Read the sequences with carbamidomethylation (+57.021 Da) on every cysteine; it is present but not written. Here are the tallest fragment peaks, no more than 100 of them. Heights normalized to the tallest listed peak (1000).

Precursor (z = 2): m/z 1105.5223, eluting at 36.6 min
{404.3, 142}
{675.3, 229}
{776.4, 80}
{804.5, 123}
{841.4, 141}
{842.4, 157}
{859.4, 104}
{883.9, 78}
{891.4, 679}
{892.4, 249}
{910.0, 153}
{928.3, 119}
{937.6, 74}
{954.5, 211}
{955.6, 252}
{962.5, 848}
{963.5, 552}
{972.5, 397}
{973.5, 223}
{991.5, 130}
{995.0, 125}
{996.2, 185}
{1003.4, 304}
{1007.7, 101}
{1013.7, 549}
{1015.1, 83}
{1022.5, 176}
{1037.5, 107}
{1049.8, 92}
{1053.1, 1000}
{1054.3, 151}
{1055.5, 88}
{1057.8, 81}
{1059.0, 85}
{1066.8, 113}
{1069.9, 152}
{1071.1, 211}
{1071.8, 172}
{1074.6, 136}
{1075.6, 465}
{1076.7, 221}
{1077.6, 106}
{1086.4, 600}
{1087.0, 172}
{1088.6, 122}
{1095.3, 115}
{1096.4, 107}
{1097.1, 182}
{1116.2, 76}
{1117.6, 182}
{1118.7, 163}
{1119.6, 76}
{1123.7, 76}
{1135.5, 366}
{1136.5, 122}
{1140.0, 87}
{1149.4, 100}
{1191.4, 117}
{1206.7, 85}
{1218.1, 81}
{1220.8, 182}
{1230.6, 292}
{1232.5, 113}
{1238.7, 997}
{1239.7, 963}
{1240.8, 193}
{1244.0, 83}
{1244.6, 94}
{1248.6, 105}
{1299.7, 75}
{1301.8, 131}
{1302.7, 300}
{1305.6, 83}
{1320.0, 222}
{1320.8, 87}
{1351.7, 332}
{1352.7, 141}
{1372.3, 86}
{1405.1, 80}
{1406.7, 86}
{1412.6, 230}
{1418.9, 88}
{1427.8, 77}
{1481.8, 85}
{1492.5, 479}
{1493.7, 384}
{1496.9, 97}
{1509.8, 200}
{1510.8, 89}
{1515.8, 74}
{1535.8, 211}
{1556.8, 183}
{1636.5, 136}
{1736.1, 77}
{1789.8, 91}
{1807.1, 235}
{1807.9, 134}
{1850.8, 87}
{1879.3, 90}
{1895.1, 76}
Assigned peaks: {"y4": 404.3, "y7": 675.3, "y8": 804.5, "y9": 891.4, "y10": 962.5, "y11": 1075.6, "y12": 1238.7, "y13": 1351.7, "y15": 1509.8, "y19^2": 991.5, "b8": 859.4, "b9": 972.5, "b10": 1135.5, "b11": 1248.6, "b13": 1406.7, "b14": 1535.8, "b8-18": 841.4, "b9-18": 954.5, "b10-18": 1117.6, "b11-18": 1230.6, "b12-18": 1301.8, "y9+i": 892.4, "y10+i": 963.5, "b9+i": 973.5, "y11+i": 1076.7, "b10-18+i": 1118.7, "b10+i": 1136.5, "y12+i": 1239.7, "y13+i": 1352.7, "y15+i": 1510.8}
Call: IDIEDDGTIYIASEDGVAADK
ID confidence: confident, 99%
Other possibilities: none in contention
PTMs: none
Molecular formula: C94H148N22O39
Precursor error: +1.2 ppm
Explained intensity: 45%
Bonds covered: 10 of 20
Observed mass: 2209.030 Da
Order not shown by the fragments: I1-D2, I3-D6, G7-T8, D15-V17, A18-K21

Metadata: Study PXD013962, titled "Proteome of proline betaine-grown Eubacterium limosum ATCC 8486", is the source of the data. Sampled organism(s): Eubacterium limosum. Sample conditions: strain: ATCC 8486; material: cells; medium: defined medium with 50 mM proline betaine; treatment: growth substrate proline betaine. Digestion protease: trypsin. Instrument: Orbitrap Fusion. MS2 resolution: low (0.5 m/z tolerance).